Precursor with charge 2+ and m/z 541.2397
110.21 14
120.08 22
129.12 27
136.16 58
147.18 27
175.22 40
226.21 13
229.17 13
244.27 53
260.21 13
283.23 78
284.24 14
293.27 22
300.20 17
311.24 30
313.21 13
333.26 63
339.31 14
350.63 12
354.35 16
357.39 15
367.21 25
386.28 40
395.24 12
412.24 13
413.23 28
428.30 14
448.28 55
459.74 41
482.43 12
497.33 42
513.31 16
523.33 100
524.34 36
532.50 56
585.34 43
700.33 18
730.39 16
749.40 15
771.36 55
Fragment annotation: 175.22: y1; 448.28: y4; 585.34: y5; 700.33: y6; 350.63: y6²⁺; 771.36: y7; 386.28: y7²⁺; 459.74: y8²⁺; 311.24: b2; 497.33: b4; 283.23: a2; 354.35: a3; 293.27: b2-H2O or y5²⁺; 532.50: precursor-H2O²⁺; 110.21: Imm-H; 120.08: Imm-F
Plausible peptides:
* YFADHESGR | very strong
Mods: none
Elemental formula: C47H64N14O16
Matched intensity: 48%
Cleavages seen: 6 of 8
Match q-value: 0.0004
Precursor neutral mass: 1080.465 Da
Residues whose order the peaks leave open: E6-G8

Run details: The enzyme used for digestion was trypsin. Spectra were acquired on Orbitrap Fusion Lumos. Fragment masses are of low resolution, good to about 0.5 m/z.